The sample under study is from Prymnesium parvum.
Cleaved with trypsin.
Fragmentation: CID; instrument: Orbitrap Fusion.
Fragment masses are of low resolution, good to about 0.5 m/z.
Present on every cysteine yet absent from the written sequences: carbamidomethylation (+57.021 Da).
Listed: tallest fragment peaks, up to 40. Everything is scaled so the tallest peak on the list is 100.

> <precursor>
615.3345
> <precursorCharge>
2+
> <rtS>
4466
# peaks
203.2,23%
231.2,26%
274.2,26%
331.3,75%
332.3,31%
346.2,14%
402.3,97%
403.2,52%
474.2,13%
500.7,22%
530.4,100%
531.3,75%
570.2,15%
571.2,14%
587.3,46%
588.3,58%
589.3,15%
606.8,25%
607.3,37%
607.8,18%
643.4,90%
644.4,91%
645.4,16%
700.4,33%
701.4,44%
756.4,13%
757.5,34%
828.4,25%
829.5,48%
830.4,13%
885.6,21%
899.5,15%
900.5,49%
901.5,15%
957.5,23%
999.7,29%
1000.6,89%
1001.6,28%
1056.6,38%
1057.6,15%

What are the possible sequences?
MVDQLLQAGVR
Chance of being right: 99%

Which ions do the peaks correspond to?
a2 (203.2); b2 (231.2); y2 (274.2); y3 (331.3); b3 (346.2); y4 (402.3); b4 (474.2); y5 (530.4); b5-17 (570.2); b5 (587.3); y6 (643.4); b6 (700.4); y7 (756.4); b7 (828.4); b8 (899.5); y9 (999.7)